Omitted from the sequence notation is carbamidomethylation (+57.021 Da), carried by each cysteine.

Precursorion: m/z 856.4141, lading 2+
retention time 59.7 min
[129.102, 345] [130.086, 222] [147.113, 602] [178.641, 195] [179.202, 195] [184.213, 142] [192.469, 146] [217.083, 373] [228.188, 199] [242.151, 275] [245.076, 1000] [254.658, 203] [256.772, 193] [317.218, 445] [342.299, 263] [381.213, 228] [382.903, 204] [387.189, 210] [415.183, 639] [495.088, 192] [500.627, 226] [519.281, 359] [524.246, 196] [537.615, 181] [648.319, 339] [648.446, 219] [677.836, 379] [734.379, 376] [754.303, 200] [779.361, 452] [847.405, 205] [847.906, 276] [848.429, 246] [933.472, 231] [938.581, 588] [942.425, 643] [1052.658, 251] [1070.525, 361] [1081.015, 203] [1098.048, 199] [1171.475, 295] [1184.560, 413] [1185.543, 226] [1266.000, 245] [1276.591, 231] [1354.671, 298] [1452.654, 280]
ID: DELGLNKYMESDGIK (very high)
Modified residues: none
Molecular formula: C73H118N18O27S
Monoisotopic mass: 1710.8135 Da
Precursor error: +0.1 ppm
Matched intensity: 60%
Order not shown by the fragments: D1-E2, S11-D12
Explained peaks: 245.076 b2, 942.425 y8, 415.183 b4, 147.113 y1, 779.361 y7, 317.218 y3, 1184.560 y10, 677.836 y12++, 734.379 y13++, 217.083 a2, 1070.525 y9, 519.281 y5, 129.102 y1-H2O, 648.319 y6, 1354.671 y12, 1452.654 b13, 847.906 precursor-NH3++, 933.472 b8, 130.086 y1-NH3, 387.189 a4, 847.405 precursor-H2O++, 524.246 b9-NH3++

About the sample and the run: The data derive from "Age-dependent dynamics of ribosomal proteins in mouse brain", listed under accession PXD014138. Organism(s): Mus musculus. The sample: strain: CD-1 IGS. For digestion, trypsin was used. These spectra were measured on Orbitrap Fusion.